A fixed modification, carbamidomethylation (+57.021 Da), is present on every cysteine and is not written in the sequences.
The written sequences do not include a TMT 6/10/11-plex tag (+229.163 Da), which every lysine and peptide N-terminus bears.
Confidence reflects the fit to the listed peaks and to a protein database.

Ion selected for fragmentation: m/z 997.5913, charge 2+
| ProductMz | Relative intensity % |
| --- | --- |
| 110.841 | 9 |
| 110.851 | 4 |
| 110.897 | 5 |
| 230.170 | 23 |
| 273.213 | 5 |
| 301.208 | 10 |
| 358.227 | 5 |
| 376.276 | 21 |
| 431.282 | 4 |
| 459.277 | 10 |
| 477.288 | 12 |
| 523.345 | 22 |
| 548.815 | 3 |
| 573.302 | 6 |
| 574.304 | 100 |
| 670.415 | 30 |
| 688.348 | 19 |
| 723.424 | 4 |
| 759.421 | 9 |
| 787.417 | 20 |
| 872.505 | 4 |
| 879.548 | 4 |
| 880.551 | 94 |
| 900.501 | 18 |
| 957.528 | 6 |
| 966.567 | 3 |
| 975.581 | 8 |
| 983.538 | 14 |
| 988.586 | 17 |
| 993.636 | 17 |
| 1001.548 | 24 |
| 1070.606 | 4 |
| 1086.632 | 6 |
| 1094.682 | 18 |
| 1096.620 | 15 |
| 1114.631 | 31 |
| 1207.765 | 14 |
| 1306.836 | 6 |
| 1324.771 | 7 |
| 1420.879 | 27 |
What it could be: {"AGTN[Deamidated]NVLTLPIFFK": 0.99}
Elemental formula: C89[13C]8H154N18[15N]2O24; Matched intensity: 90%; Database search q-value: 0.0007; Protein's organism: Chlamydomonas reinhardtii; Neutral mass: 1993.168 Da; Order not shown by the fragments: P10-I11
Fragment annotation: [(230.170, "tag ion"), (273.213, "a1"), (301.208, "b1"), (358.227, "b2"), (376.276, "y1"), (431.282, "a3"), (459.277, "b3"), (523.345, "y2"), (574.304, "b4"), (670.415, "y3"), (688.348, "b5"), (759.421, "a6"), (787.417, "b6"), (872.505, "a7"), (880.551, "y5"), (900.501, "b7"), (983.538, "b8-H2O"), (988.586, "parent-H2O^2"), (993.636, "y6"), (1001.548, "b8"), (1086.632, "a9"), (1094.682, "y7"), (1096.620, "b9-H2O"), (1114.631, "b9"), (1207.765, "y8"), (1306.836, "y9"), (1324.771, "b11"), (1420.879, "y10")]

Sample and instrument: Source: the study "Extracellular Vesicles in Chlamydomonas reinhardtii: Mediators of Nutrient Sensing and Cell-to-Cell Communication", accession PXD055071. Species: Chlamydomonas reinhardtii. The protease here was trypsin. Instrument used: Orbitrap Fusion. Fragmentation used: HCD.